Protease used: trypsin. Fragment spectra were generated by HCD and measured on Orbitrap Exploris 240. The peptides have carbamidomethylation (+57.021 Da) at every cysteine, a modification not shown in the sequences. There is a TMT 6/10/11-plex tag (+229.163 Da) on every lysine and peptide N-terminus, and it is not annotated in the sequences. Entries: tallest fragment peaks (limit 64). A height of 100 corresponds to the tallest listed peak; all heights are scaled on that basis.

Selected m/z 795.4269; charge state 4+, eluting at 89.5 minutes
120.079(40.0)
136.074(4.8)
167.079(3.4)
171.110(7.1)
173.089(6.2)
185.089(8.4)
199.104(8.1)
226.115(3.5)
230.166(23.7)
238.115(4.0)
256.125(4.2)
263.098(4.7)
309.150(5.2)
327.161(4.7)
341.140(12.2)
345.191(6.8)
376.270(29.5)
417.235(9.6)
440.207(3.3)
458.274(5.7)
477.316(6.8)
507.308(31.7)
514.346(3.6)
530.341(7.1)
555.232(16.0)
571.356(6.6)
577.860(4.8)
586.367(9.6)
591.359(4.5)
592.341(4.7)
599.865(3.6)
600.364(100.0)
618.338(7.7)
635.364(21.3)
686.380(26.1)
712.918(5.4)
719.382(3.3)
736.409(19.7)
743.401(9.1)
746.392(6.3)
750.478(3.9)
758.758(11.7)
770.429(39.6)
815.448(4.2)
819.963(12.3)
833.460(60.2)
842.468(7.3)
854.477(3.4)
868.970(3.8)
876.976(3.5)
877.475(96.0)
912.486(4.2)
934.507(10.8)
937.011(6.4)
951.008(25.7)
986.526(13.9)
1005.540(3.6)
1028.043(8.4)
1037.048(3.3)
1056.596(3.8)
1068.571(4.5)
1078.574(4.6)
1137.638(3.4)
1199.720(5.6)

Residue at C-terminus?
K, that is, lysine.

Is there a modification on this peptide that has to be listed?
Yes, the peptide bears deamidation on N4.

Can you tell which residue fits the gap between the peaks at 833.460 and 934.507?
Gap of 101.047 observed, consistent with residue mass 101.048 for threonine (T).

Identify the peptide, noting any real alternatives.
DLLN[Deamidated]GVKPQDVDFATTATPTQMK (confident, 99%)

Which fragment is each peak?
376.270 -> y1, 507.308 -> y2, 635.364 -> y3, 736.409 -> y4, 833.460 -> y5, 417.235 -> y5++, 934.507 -> y6, 1005.540 -> y7, 345.191 -> b1, 458.274 -> b2, 571.356 -> b3, 686.380 -> b4, 743.401 -> b5, 842.468 -> b6, 1199.720 -> b7, 600.364 -> b7++, 712.918 -> b9++, 770.429 -> b10++, 819.963 -> b11++, 877.475 -> b12++, 951.008 -> b13++, 986.526 -> b14++, 1037.048 -> b15++, 618.338 -> y3-NH3, 719.382 -> y4-NH3, 815.448 -> y5-H2O, 591.359 -> b7-H2O++, 868.970 -> b12-NH3++, 1028.043 -> b15-H2O++, 1078.574 -> b16-H2O++, 171.110 -> int TP-CO, 173.089 -> int AT, 199.104 -> int TP, 226.115 -> int PQ, 263.098 -> int DF, 309.150 -> int PTQ-H2O, 327.161 -> int PTQ, 341.140 -> int PQD, 440.207 -> int PQDV, 514.346 -> int GVK, 555.232 -> int PQDVD, 120.079 -> F immonium, 230.166 -> whole tag

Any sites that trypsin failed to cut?
There are none.

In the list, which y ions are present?
y1, y2, y3, y4, y5, y6 and y7.

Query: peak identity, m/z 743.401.
The signal at m/z 743.401 is annotated b5: the first 5 residues (DLLNG), charge 1+.

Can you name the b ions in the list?
b1, b2, b3, b4, b5, b6, b7, b9, b10, b11, b12, b13, b14 and b15.